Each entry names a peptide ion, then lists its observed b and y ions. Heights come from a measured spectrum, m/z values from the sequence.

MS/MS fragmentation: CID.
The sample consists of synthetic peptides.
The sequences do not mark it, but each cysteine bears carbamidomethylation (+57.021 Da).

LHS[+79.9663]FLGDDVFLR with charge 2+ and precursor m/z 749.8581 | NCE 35
	251.150(340) [b2]
	288.203(50) [y2]
	368.165(10) [b6(2+)]
	418.149(80) [b3]
	425.678(30) [b7(2+)]
	435.271(260) [y3]
	467.753(60) [y8(2+)]
	483.192(20) [b8(2+)]
	532.726(10) [b9(2+)]
	534.340(390) [y4]
	541.287(60) [y9(2+)]
	565.217(90) [b4]
	606.260(320) [b10(2+)]
	624.787(20) [y10(2+)]
	649.367(519) [y5]
	662.802(50) [b11(2+)]
	678.301(490) [b5]
	693.316(619) [y11(2+)]
	735.323(280) [b6]
	764.394(100) [y6]
	821.415(999) [y7]
	850.349(160) [b7]
	934.499(370) [y8]
	965.376(140) [b8]
	1064.445(140) [b9]
	1081.568(470) [y9]
	1211.513(70) [b10]
	1248.566(569) [y10]
	1324.597(70) [b11]

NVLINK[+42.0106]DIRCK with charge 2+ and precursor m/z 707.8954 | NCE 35
	214.119(90) [b2]
	307.143(100) [y2]
	327.203(330) [b3]
	346.181(10) [y5(2+)]
	431.234(110) [y6(2+)]
	440.287(110) [b4]
	463.245(220) [y3]
	476.777(10) [b8(2+)]
	488.256(110) [y7(2+)]
	544.798(220) [y8(2+)]
	554.330(40) [b5]
	554.827(30) [b9(2+)]
	576.329(509) [y4]
	601.340(999) [y9(2+)]
	634.843(140) [b10(2+)]
	650.874(100) [y10(2+)]
	691.356(250) [y5]
	724.435(80) [b6]
	839.462(170) [b7]
	861.461(230) [y6]
	952.546(70) [b8]
	975.504(989) [y7]
	1088.588(579) [y8]
	1108.647(200) [b9]
	1201.672(270) [y9]
	1268.678(270) [b10]

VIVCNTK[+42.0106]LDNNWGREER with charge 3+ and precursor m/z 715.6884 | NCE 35
	213.160(30) [b2]
	312.228(20) [b3]
	530.750(30) [y8(2+)]
	588.263(30) [y9(2+)]
	644.805(430) [y10(2+)]
	646.327(20) [y5]
	687.349(30) [b6]
	729.858(30) [y11(2+)]
	780.382(50) [y12(2+)]
	837.403(150) [y13(2+)]
	917.418(300) [y14(2+)]
	966.953(999) [y15(2+)]
	1023.495(30) [y16(2+)]

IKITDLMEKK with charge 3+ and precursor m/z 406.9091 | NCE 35
	138.108(20) [y2(2+)]
	147.113(50) [y1]
	202.629(20) [y3(2+)]
	242.186(100) [b2]
	268.149(50) [y4(2+)]
	275.208(110) [y2]
	286.176(10) [b5(2+)]
	324.691(529) [y5(2+)]
	342.718(30) [b6(2+)]
	355.270(30) [b3]
	382.205(30) [y6(2+)]
	432.728(70) [y7(2+)]
	472.760(30) [b8(2+)]
	489.270(999) [y8(2+)]
	535.291(160) [y4]
	536.807(50) [b9(2+)]
	553.318(539) [y9(2+)]
	571.345(300) [b5]
	648.375(30) [y5]
	684.429(50) [b6]
	763.402(30) [y6]
	815.470(10) [b7]
	864.450(20) [y7]
	944.512(20) [b8]

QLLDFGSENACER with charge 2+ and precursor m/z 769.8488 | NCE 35
	242.150(20) [b2]
	304.162(20) [y2]
	355.234(40) [b3]
	464.192(100) [y3]
	470.261(30) [b4]
	535.229(120) [y4]
	592.735(60) [y10(2+)]
	617.329(50) [b5]
	649.272(200) [y5]
	674.351(20) [b6]
	761.383(999) [b7]
	778.315(80) [y6]
	865.347(120) [y7]
	890.425(30) [b8]
	922.368(500) [y8]
	1069.437(220) [y9]
	1075.505(20) [b10]
	1184.464(170) [y10]
	1297.548(110) [y11]

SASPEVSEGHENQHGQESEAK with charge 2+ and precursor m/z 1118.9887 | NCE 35
	343.161(10) [b4]
	434.225(170) [y4]
	472.204(10) [b5]
	563.267(110) [y5]
	564.257(30) [y10(2+)]
	571.272(80) [b6]
	658.304(20) [b7]
	676.789(60) [b13(2+)]
	691.326(10) [y6]
	725.819(40) [y13(2+)]
	748.347(370) [y7]
	787.347(70) [b8]
	837.859(50) [b16(2+)]
	844.368(20) [b9]
	883.390(200) [y16(2+)]
	885.406(220) [y8]
	902.380(80) [b17(2+)]
	945.896(40) [b18(2+)]
	981.427(230) [b10]
	996.438(999) [y18(2+)]
	1010.417(519) [b19(2+)]
	1013.465(40) [y9]
	1039.954(500) [y19(2+)]
	1045.936(350) [b20(2+)]
	1075.473(90) [y20(2+)]
	1110.470(539) [b11]
	1127.508(80) [y10]
	1224.513(120) [b12]
	1256.550(280) [y11]
	1352.571(190) [b13]
	1393.609(120) [y12]
	1450.631(330) [y13]
	1489.630(310) [b14]
	1546.652(20) [b15]
	1579.673(80) [y14]
	1666.705(300) [y15]
	1674.710(30) [b16]
	1765.774(40) [y16]
	1803.753(90) [b17]